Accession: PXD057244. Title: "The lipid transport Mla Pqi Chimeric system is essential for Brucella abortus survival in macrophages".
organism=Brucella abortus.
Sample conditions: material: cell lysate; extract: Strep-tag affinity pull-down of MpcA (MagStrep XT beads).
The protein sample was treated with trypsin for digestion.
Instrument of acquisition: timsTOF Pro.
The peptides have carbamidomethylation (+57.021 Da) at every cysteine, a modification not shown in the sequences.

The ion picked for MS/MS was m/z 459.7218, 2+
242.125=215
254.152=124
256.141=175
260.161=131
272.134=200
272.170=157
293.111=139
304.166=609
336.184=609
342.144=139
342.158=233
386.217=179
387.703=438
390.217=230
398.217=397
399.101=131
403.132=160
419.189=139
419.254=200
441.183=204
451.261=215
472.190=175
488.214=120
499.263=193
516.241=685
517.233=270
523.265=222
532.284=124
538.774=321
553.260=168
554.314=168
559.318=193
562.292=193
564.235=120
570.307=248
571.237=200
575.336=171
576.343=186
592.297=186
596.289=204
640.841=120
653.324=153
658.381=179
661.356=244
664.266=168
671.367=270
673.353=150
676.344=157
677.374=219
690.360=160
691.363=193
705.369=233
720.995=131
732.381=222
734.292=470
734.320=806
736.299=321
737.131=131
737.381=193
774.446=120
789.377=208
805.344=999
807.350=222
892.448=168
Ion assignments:
304.17: y2 +ER
419.19: y3 +D
516.24: y4 +P
734.32: y6 +SM
805.34: y7 +A
254.15: b3-18
Sequence: IASMPDER, confident, 98%
Formula: C37H63N11O14S
Precursor mass error: +1.5 ppm
Protein: AMP nucleosidase (amn, Q57EB7)
Protein positions: 469-476
Protein's organism: Brucella abortus
Residues whose order the peaks leave open: S3-M4, E7-R8